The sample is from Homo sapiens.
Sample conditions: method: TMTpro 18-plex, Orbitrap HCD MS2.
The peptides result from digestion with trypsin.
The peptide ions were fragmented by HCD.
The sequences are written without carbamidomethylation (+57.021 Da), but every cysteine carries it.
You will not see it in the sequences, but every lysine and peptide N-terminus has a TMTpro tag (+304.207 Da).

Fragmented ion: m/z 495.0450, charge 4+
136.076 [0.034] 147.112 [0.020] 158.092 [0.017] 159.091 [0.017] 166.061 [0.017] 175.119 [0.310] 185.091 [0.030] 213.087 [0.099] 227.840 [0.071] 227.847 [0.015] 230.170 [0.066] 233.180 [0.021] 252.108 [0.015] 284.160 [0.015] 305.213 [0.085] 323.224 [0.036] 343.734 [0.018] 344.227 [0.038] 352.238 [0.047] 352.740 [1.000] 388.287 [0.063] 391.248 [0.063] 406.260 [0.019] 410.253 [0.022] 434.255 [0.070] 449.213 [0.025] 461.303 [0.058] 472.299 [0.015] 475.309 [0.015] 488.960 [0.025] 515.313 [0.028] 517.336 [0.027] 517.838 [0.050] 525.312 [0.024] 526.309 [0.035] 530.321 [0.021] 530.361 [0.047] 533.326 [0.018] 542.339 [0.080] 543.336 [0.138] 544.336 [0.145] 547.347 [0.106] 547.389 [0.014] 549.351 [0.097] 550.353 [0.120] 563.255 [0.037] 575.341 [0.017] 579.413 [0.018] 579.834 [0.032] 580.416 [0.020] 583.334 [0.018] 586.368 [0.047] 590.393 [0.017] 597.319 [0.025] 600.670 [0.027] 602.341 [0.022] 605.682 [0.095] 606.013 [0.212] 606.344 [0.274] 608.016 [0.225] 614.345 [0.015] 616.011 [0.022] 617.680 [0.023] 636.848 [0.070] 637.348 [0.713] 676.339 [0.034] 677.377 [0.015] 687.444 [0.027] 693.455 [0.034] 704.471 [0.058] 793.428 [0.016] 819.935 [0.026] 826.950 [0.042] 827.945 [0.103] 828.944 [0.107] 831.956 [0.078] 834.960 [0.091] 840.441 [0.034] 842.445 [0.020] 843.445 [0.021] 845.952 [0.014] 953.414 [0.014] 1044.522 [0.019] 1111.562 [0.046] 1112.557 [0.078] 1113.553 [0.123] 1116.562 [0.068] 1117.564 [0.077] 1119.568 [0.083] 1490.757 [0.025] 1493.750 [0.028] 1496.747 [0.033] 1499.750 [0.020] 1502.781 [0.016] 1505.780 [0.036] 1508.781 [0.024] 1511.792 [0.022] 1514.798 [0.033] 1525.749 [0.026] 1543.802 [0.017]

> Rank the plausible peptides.
EYKEDPKR
Estimated probability: 99%

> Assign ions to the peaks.
136.076	imm(Y)
158.092	y1-NH3
175.119	y1
305.213	cleaved tag
344.227	y3-NH3++
352.740	y3++
406.260	a1
410.253	y4++
434.255	b1
515.313	b3++
579.834	b4++
590.393	y2-NH3
597.319	b2
637.348	b5++
677.377	int. KED
687.444	y3-NH3
704.471	y3
840.441	int. YKED

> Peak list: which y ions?
y1, y3 and y4.

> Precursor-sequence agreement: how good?
The computed m/z is 495.0451; the error is therefore -0.2 ppm.

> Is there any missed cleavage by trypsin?
Uncut after K3 and K7; total 2.

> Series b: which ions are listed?
b1, b2, b3, b4 and b5.